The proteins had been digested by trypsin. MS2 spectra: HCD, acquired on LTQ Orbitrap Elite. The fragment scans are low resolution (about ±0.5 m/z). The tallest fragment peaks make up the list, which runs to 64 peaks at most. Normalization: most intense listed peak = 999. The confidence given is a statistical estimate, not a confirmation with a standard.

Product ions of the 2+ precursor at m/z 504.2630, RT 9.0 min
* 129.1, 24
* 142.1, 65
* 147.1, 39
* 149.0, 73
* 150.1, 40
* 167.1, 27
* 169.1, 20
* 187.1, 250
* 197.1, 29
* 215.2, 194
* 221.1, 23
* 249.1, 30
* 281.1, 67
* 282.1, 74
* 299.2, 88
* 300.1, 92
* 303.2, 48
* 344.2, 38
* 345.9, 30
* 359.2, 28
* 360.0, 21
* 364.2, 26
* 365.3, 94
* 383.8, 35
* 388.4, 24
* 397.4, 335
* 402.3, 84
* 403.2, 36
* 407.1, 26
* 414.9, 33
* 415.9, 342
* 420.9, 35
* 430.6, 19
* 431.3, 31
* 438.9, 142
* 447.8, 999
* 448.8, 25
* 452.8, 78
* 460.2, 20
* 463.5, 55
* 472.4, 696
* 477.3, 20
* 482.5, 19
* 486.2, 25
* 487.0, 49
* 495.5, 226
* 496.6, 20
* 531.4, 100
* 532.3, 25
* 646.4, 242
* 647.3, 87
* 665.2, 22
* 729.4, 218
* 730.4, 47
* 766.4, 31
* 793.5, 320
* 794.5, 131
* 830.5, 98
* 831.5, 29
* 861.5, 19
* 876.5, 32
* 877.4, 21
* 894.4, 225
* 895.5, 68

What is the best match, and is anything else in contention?
ITM[+15.9949]DEVRK (99%)

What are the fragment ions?
147.1 y1; 303.2 y2; 402.3 y3; 531.4 y4; 646.4 y5; 793.5 y6; 397.4 y6^2; 894.4 y7; 447.8 y7^2; 215.2 b2; 477.3 b4; 861.5 b7; 129.1 y1-H2O; 876.5 y7-H2O; 438.9 y7-H2O^2; 197.1 b2-H2O; 344.2 b3-H2O; 187.1 a2; 495.5 parent-H2O^2; 532.3 y4 isotope; 647.3 y5 isotope; 794.5 y6 isotope; 895.5 y7 isotope

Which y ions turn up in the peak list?
y1, y2, y3, y4, y5, y6 and y7.

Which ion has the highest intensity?
At m/z 447.8 the ion is y7^2, which denotes the last 7 residues (TMDEVRK), charge 2+.

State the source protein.
Large ribosomal subunit protein uL11 (rplK, B8I5B5, Ruminiclostridium cellulolyticum), residues 100 to 107.

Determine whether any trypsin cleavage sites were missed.
It contains 1, located after R7.